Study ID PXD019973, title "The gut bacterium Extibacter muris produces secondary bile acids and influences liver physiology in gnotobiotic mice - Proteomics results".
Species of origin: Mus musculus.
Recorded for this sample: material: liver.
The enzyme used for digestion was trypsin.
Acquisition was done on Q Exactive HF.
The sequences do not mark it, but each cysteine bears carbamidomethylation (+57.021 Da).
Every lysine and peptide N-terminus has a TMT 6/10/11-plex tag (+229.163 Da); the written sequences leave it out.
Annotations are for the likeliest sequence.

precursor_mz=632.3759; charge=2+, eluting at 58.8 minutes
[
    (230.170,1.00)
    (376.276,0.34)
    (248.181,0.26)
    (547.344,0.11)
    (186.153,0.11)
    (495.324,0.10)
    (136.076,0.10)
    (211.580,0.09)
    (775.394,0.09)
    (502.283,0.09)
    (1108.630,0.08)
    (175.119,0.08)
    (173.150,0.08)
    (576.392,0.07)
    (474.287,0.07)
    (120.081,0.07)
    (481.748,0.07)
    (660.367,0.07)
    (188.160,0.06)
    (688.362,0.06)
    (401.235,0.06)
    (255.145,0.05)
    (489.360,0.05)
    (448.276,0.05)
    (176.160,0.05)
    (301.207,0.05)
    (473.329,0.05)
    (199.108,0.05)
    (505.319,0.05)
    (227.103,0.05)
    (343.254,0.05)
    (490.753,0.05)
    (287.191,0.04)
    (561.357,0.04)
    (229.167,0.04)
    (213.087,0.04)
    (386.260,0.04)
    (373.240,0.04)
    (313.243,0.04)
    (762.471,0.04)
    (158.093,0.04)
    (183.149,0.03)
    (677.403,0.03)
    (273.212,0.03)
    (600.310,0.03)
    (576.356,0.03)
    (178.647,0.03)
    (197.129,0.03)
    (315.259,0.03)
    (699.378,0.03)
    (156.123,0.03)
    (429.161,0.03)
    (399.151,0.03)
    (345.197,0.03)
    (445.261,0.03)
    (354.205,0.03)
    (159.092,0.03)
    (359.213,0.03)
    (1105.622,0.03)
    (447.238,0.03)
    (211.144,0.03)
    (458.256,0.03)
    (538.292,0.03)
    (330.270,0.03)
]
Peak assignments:
- y1 +K, 376.276
- y2 +L, 489.360
- y3 +S, 576.392
- y4 +W, 762.471
- b1 +G, 287.191
- b2 +N, 401.235
- b3 +T, 502.283
- b4 +W, 688.362
- b5 +S, 775.394
- a2, 373.240
- a3, 474.287
- a4, 660.367
- Imm-W, 159.092
- whole tag, 230.170
Leading candidate: GNTWSLK 99%
Mods: only the fixed ones
Calculated mass: 1262.7389 Da
Intensity explained: 44%
Bond coverage: 6 of 6
Protein match: Lysosomal acid lipase/cholesteryl ester hydrolase (Lipa, Q9Z0M5)
Protein positions: 120-126